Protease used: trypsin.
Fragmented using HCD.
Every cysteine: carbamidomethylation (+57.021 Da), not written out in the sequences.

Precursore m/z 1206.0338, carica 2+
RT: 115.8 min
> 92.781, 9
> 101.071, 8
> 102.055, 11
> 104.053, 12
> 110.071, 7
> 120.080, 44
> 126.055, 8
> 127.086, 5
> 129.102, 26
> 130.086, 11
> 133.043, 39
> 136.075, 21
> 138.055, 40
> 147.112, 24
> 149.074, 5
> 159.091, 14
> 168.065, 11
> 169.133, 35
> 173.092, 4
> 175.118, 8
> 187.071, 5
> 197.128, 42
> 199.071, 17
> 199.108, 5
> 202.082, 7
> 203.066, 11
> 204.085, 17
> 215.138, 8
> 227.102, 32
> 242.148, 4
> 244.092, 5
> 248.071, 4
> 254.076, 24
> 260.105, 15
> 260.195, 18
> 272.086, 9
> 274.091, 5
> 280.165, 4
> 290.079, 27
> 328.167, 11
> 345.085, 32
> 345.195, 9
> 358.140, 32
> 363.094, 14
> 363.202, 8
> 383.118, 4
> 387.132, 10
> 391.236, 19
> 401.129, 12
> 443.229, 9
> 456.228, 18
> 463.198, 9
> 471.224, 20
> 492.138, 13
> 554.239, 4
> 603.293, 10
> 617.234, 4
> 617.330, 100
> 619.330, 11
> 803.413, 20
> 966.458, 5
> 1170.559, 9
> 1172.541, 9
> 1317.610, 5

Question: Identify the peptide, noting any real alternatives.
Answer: DSCEPVMQFFGFYWPEMLK, confident

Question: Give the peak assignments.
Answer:
- Imm-Q, 101.071
- Imm-E, 102.055
- Imm-M, 104.053
- Imm-F, 120.080
- y1-H2O, 129.102
- y1-NH3, 130.086
- Imm-C(cam), 133.043
- Imm-Y, 136.075
- y1, 147.112
- Imm-W, 159.091
- b2, 203.066
- y2, 260.195
- int PVM, 328.167
- b3-H2O, 345.085
- int PEM, 358.140
- b3, 363.094
- int CEP, 387.132
- y3, 391.236
- int PVMQ, 456.228
- int PEML, 471.224
- b4, 492.138
- int MQFF, 554.239
- int PVMQF, 603.293
- y5, 617.330
- y6, 803.413
- y9, 1170.559

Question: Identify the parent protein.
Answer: Secreted frizzled-related protein 1 (SFRP1, Q8N474), residues 138 to 156.

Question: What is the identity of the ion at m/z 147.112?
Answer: The signal at m/z 147.112 is annotated y1: the last residue (K), charge 1+.

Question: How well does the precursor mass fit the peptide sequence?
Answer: Calculated m/z: 1206.0309; error: +2.4 ppm.

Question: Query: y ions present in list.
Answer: y1, y2, y3, y5, y6 and y9.